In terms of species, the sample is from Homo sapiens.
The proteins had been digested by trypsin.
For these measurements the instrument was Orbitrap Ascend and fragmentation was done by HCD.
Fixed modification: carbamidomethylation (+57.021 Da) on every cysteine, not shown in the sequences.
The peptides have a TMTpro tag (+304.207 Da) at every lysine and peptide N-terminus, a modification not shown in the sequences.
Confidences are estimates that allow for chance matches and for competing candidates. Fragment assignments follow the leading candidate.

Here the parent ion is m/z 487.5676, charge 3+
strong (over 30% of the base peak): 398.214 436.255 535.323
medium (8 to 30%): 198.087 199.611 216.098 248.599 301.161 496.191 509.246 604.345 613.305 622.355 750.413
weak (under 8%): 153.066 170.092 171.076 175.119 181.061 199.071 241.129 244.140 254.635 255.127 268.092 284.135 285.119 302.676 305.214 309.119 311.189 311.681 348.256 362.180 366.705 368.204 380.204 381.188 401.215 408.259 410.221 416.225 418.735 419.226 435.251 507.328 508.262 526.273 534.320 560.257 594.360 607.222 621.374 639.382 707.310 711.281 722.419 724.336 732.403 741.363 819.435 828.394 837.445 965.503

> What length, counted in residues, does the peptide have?
10 amino acid residues.

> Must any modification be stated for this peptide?
Yes, this peptide has phosphorylation on S9.

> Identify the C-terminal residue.
R, arginine.

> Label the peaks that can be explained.
398.21: y4-H3PO4
436.26: b1
535.32: b2
613.31: y6-H3PO4
622.36: b3
604.35: b3-H2O
496.19: y4
750.41: b4
216.10: int(SQ)
248.60: y4++
198.09: int(SQ-H2O)
199.61: y4-H3PO4++
301.16: y3-H3PO4
819.44: b5-H2O
837.45: b5
408.26: a1
507.33: a2
711.28: y6
526.27: y5-H3PO4
175.12: y1
305.21: whole tag
732.40: b4-H2O
244.14: y2-H3PO4
722.42: a4
741.36: y7-H3PO4
828.39: y8-H3PO4
965.50: b6
594.36: a3
607.22: y5-NH3

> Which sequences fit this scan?
MVSQSQPGS[Phospho]R
ID confidence: confident

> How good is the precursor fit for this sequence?
We calculate m/z 487.5678, so the error is -0.4 ppm.